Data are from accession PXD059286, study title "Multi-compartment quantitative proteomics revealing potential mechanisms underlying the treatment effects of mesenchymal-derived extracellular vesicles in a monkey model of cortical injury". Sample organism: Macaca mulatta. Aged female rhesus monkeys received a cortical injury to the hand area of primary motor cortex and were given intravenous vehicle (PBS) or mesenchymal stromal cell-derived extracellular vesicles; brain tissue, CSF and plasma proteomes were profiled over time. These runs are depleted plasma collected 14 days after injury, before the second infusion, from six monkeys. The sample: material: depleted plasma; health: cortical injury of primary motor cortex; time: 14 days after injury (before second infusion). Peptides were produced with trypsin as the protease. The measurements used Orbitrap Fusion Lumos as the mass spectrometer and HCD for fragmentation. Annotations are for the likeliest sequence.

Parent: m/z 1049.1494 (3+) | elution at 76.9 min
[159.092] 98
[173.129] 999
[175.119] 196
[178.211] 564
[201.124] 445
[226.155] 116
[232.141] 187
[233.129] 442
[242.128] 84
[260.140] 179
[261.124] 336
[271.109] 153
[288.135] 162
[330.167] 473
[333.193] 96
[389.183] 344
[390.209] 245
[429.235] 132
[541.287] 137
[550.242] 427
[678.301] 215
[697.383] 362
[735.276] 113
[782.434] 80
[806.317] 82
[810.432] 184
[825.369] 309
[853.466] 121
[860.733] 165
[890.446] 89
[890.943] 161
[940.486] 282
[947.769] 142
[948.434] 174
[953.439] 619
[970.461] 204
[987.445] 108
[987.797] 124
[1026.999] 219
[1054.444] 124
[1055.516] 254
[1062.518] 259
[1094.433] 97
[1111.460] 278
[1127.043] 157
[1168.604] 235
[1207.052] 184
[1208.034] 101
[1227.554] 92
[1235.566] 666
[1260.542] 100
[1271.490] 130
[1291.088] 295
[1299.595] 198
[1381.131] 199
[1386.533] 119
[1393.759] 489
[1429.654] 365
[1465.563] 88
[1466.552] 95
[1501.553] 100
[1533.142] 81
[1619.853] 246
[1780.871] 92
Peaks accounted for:
y1 +R: 175.119
y4 +TQH: 541.287
y6 +QI: 782.434
y7 +A: 853.466
y8 +S: 940.486
y9 +D: 1055.516
y10 +L: 1168.604
y12 +PK: 1393.759
y12^2: 697.383
y14 +PE: 1619.853
y14^2: 810.432
y15^2 +C[Carbamidomethyl]: 890.446
y16^2 +C[Carbamidomethyl]: 970.461
y17^2 +L: 1026.999
y18^2 +A: 1062.518
y19^2 +E: 1127.043
y20^2 +C[Carbamidomethyl]: 1207.052
y21^2 +G: 1235.566
y22^2 +Q: 1299.595
y23^2 +Y: 1381.131
y24^2 +P: 1429.654
y24^3: 953.439
b2 +WT: 288.135
y22-NH3^2: 1291.088
a2: 260.140
int. PK: 226.155
int. PY-CO: 233.129
int. PY: 261.124
int. PYQ: 389.183
int. PYQGC[Carbamidomethyl]E: 735.276
imm(W): 159.092
y15^2+i: 890.943
First choice: WTPYQGC[Carbamidomethyl]EALC[Carbamidomethyl]C[Carbamidomethyl]PEPKLDSAQITQHR (firm, 99%)
Elemental formula: C134H205N39O43S3 | Precursor mass error: +1.5 ppm | Explained intensity: 55% | Cleavages seen: 19 of 25 | Neutral mass: 3144.426 Da